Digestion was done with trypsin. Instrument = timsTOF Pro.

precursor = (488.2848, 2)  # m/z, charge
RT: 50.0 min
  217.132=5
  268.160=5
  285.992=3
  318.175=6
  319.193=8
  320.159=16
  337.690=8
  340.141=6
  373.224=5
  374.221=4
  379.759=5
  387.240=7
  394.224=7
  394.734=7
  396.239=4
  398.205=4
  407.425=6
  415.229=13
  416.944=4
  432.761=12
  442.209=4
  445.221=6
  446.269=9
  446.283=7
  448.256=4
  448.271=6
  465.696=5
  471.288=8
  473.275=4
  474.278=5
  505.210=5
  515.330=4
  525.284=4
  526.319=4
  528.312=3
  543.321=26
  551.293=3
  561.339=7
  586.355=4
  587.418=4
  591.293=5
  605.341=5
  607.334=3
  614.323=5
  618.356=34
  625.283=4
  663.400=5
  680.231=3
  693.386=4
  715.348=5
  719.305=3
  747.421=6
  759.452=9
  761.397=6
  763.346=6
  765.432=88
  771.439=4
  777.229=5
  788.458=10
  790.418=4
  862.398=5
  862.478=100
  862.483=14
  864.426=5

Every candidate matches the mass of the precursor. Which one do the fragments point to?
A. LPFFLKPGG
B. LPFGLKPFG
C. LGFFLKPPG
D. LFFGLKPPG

Selected: B, LPFGLKPFG.

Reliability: 99%
Assignments:
| m/z | ion |
|---|---|
| 320.159 | y3 |
| 373.224 | int(KPF) |
| 387.240 | a4 |
| 415.229 | b4 |
| 448.256 | y4 |
| 528.312 | b5 |
| 561.339 | y5 |
| 618.356 | y6 |
| 765.432 | y7 |
| 862.483 | y8 |